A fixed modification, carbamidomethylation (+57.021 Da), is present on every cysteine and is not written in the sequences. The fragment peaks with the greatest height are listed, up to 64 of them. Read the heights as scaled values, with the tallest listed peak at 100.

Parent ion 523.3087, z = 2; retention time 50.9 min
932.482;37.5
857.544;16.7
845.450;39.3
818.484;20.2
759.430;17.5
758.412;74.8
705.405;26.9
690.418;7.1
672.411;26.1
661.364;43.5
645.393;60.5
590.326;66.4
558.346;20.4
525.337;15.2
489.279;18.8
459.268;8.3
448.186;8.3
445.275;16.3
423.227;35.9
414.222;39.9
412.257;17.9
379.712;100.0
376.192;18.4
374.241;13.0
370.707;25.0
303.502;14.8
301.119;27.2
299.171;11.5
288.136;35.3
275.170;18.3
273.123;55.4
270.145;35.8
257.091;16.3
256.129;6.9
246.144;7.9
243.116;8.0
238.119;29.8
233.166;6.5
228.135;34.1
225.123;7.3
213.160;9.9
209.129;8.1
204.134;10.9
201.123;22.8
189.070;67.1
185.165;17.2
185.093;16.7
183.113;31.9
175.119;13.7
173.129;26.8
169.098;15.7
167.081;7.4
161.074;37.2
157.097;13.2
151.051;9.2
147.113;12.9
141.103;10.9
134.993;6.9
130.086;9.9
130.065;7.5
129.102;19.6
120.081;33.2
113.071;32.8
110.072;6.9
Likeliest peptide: GMVLSIAVAGK (prob. 0.99)
Modifications: none | Formula: C46H84N12O13S | Share of listed intensity explained: 21% | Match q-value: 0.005 | Neutral mass: 1044.603 Da
Assignments: 129.10 (y_1-H2O), 130.09 (y_1-NH3), 147.11 (y_1), 161.07 (a_2), 189.07 (b_2), 204.13 (y_2), 275.17 (y_3), 288.14 (b_3), 374.24 (y_4), 445.28 (y_5), 645.39 (y_7), 857.54 (y_9)
Another precursor seems to contribute: LSSPATLNSR/2 at m/z 523.29, with 175.12 (y_1), 201.12 (b_2), 376.19 (y_3), 489.28 (y_4), 590.33 (y_5), 661.36 (y_6), 758.41 (y_7), 845.45 (y_8), 932.48 (y_9)

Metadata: The sample was taken from Cohnella sp. Sample details: strain: 56 VKM B-36720; genome: JAZDQE000000000; material: culture supernatant (secretome); extract: in-gel tryptic digest. Enzyme used for proteolysis: trypsin. How were the spectra acquired? On Q Exactive HF, using HCD.